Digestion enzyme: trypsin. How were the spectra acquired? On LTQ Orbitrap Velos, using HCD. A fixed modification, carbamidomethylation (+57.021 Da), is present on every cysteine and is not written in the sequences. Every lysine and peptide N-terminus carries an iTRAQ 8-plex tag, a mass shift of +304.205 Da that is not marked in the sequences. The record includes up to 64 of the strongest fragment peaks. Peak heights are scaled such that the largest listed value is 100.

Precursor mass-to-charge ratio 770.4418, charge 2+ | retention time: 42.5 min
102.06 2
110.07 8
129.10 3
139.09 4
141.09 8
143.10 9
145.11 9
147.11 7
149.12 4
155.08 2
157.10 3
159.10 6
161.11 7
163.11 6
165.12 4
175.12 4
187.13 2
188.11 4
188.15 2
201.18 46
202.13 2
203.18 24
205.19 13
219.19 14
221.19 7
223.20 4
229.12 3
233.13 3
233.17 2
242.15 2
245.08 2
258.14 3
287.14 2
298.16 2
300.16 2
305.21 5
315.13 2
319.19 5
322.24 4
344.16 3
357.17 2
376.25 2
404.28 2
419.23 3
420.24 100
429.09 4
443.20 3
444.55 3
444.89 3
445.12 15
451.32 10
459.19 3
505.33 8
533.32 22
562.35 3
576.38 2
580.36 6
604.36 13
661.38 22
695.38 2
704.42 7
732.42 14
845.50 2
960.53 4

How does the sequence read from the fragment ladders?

The neutral mass is 1538.869 Da for the 2+ precursor at m/z 770.4418.

We read the y series from the C-terminus, starting from water plus a proton (19.018):
y1 451.32: +432.30 = K(+304.21)
y2 580.36: +129.04 = E
y3 695.38: +115.02 = D
From the final y ion to the full peptide (MH+): 844.50 = an unresolved gap

b ions, from the N-terminus, starting at a proton (1.007):
b1 420.24: +419.23 = D with the terminal +304.21
b2 533.32: +113.08 = L/I
b3 604.36: +71.04 = A
b4 661.38: +57.02 = G
b5 732.42: +71.04 = A
b6 845.50: +113.08 = L/I
b7 960.53: +115.03 = D
Last b -> MH+ - H2O (whole peptide): 561.34 = tentatively E + K(+304.21), order unknown

The peptide in the match is DLAGALDEK, at 1538.877 Da by calculation. Note that the steps do not separate L from I.

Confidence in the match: 0.99
Matched peaks: 451.32 y1 | 580.36 y2 | 695.38 y3 | 420.24 b1 | 533.32 b2 | 604.36 b3 | 661.38 b4 | 732.42 b5 | 845.50 b6 | 960.53 b7 | 562.35 y2-H2O | 505.33 a2 | 704.42 a5 | 229.12 int LD | 242.15 int LAG | 245.08 int DE | 300.16 int ALD | 357.17 int GALD | 102.06 E immonium | 305.21 tag ion